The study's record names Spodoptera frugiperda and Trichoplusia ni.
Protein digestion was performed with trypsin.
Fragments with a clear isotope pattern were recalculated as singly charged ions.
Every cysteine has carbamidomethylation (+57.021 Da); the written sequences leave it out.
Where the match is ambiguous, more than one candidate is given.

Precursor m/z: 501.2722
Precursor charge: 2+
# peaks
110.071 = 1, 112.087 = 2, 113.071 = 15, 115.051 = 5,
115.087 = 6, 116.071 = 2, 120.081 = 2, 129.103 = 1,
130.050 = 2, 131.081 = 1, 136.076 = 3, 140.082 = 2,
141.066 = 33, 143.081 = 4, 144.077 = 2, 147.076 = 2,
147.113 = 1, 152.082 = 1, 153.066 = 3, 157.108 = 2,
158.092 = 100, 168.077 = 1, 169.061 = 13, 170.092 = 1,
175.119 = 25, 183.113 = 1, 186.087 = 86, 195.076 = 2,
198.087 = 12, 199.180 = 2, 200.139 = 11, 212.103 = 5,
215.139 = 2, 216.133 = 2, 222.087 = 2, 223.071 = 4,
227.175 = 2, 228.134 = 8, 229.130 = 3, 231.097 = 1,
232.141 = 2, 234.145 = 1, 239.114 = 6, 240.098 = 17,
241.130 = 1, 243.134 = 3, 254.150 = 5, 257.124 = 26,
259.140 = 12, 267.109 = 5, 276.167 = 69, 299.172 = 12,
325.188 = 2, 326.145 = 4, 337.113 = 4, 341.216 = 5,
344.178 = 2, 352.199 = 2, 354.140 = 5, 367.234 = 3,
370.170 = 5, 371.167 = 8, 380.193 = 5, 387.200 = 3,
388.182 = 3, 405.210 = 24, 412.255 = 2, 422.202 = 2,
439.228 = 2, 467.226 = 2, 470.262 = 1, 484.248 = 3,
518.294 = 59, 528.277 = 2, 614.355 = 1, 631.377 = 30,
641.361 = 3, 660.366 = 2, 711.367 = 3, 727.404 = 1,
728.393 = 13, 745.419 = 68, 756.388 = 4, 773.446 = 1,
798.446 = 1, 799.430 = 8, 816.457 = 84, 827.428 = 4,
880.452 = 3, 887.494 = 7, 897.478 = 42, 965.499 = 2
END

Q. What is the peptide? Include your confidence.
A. NAANILETR (99%)

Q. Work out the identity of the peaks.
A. y1 = 175.119, y2 = 276.167, y3 = 405.210, y4 = 518.294, y5 = 631.377, y6 = 745.419, y7 = 816.457, y8 = 887.494, b2 = 186.087, b3 = 257.124, b4 = 371.167, b5 = 484.248, b8 = 827.428, y1-H2O = 157.108, y2-NH3 = 259.140, y3-H2O = 387.200, y3-NH3 = 388.182, y5-NH3 = 614.355, y6-H2O = 727.404, y6-NH3 = 728.393, y7-H2O = 798.446, y7-NH3 = 799.430, b2-H2O = 168.077, b2-NH3 = 169.061, b3-H2O = 239.114, b3-NH3 = 240.098, b4-NH3 = 354.140, b5-NH3 = 467.226, a2 = 158.092, a3 = 229.130, internal AA-CO = 115.087, internal AA = 143.081, internal IL-CO = 199.180, internal NI-CO = 200.139, internal LE-CO = 215.139, internal IL = 227.175, internal NI = 228.134, internal ET = 231.097, internal LE = 243.134, internal ANI = 299.172, internal NIL = 341.216, internal ANIL = 412.255, internal NILE = 470.262, Imm-R-NH3 = 112.087